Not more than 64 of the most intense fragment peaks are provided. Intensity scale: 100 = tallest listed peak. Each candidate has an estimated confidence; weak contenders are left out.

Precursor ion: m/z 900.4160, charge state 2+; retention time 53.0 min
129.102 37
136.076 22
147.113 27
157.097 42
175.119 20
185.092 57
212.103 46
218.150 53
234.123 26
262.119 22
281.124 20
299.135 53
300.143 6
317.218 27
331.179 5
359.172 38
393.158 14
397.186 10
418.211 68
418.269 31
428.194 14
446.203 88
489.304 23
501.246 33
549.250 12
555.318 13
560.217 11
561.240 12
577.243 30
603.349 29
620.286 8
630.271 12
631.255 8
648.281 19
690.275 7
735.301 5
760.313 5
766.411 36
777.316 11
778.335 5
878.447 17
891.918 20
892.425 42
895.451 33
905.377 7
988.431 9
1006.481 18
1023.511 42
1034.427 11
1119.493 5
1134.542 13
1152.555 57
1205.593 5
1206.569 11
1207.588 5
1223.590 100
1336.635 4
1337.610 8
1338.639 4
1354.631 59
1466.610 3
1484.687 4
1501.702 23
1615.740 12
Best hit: SPNFMAEQEYNATVAK
Conf.: firm
Modified residues: none; Molecular formula: C78H118N20O27S; Precursor mass error: -1.2 ppm; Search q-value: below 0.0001; Species: Mus musculus; Observed mass: 1798.817 Da; Order not fixed by the main ion series: S1-P2
Ion assignments:
129.102  y1-H2O
136.076  imm. Y
147.113  y1
157.097  a2
185.092  b2
212.103  internal PN
218.150  y2
234.123  internal NF-CO
262.119  internal NF
281.124  b3-H2O
299.135  b3
317.218  y3
359.172  internal PNF
393.158  internal NFM
418.211  a4
418.269  y4
428.194  b4-H2O
446.203  b4
489.304  y5
549.250  a5
560.217  b5-NH3
577.243  b5
603.349  y6
620.286  a6
630.271  b6-H2O
631.255  b6-NH3
648.281  b6
766.411  y7
895.451  y8
905.377  b8
1006.481  y9-NH3
1023.511  y9
1034.427  b9
1134.542  y10-H2O
1152.555  y10
1206.569  y11-NH3
1223.590  y11
1337.610  y12-NH3
1354.631  y12
1501.702  y13
1615.740  y14

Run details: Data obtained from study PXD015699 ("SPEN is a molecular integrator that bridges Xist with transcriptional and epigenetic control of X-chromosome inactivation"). Taxonomy: Mus musculus. Conditions of this sample: material: nuclear extract; extract: GFP-trap immunoprecipitate. Cleavage enzyme: trypsin. These are HCD spectra acquired on Q Exactive HF-X.